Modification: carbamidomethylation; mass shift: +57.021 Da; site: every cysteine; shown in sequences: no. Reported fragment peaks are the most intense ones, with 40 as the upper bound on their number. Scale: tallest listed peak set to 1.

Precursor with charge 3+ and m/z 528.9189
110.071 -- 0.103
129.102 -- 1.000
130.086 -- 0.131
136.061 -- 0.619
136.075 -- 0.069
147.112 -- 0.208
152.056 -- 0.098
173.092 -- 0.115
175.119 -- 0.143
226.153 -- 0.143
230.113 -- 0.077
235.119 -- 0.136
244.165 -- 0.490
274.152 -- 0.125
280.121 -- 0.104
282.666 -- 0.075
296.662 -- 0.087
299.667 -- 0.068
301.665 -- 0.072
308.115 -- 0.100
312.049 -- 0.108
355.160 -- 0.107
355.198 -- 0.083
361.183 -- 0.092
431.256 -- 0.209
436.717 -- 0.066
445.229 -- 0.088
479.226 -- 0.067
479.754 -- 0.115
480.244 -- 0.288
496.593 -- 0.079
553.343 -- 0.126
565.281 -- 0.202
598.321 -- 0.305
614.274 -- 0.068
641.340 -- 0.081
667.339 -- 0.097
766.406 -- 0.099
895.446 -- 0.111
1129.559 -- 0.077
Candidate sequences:
#1 KTQPHEVS[Phospho]PEQPK, near certain
Chemical formula: C65H106N19O25P | Precursor error: +0.2 ppm | Cleavages seen: 6 of 12 | Residues whose order the peaks leave open: K1-Q3, P4-H5, V7-S8, P9-Q11
Annotation: 129.102: y1-H2O+ | 244.165: y2+ | 598.321: y5+ | 147.112: y1+ | 565.281: y10-H3PO4++ | 226.153: y2-H2O+ | 130.086: y1-NH3+ | 895.446: y8-H3PO4+ | 355.160: internal PEQ | 110.071: immonium H | 766.406: y7-H3PO4+ | 667.339: y6-H3PO4+ | 361.183: b6++ | 445.229: b8-H3PO4++ | 296.662: b5++ | 355.198: y3-NH3+ | 1129.559: y10-H3PO4+ | 614.274: y10++

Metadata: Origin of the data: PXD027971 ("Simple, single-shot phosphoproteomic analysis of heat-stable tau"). Species listed for the study: Macaca mulatta and Rattus norvegicus. Sample details: material: dorsolateral prefrontal cortex; time: 25.3 years of age; age group: aged; extract: heat-stable fraction, TiO2 phosphopeptide enrichment. The digest was prepared with trypsin. Instrument of acquisition: Q Exactive.